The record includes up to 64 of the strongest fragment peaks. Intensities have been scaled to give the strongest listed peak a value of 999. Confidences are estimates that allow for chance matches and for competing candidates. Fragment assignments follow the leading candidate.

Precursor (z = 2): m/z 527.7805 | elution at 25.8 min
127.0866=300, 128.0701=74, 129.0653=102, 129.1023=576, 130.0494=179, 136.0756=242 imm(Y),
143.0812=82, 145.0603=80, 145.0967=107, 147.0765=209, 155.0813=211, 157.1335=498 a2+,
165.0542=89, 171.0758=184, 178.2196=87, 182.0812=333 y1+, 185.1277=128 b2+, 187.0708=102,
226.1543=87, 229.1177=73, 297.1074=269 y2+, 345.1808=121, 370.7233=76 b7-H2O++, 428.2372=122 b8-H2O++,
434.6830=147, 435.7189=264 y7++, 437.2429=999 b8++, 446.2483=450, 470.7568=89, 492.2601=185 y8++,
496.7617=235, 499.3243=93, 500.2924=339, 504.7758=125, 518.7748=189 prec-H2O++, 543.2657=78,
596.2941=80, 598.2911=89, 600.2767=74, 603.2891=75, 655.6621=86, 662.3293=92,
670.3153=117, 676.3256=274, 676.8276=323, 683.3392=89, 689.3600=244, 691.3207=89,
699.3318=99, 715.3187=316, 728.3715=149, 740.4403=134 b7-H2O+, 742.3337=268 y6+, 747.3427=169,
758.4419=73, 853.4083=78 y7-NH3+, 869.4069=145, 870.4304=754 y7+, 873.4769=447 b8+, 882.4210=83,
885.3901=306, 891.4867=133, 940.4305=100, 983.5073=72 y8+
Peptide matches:
1) ALKRTTSDY (confidence 99%)
PTMs: none
Precursor mass error: +0.9 ppm
Matched intensity: 41%
Protein: SUMO-activating enzyme subunit 1 (SAE1, Q9UBE0)
Taxon: Homo sapiens
Precursor neutral mass: 1053.546 Da

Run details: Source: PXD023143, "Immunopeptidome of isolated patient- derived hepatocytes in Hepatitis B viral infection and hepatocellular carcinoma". Sample species: Homo sapiens. Sample details: extract: HLA-I bound peptides (immunoprecipitation). No protease step here; the peptides were measured undigested. Acquisition details: instrument Orbitrap Fusion Lumos, fragmentation HCD.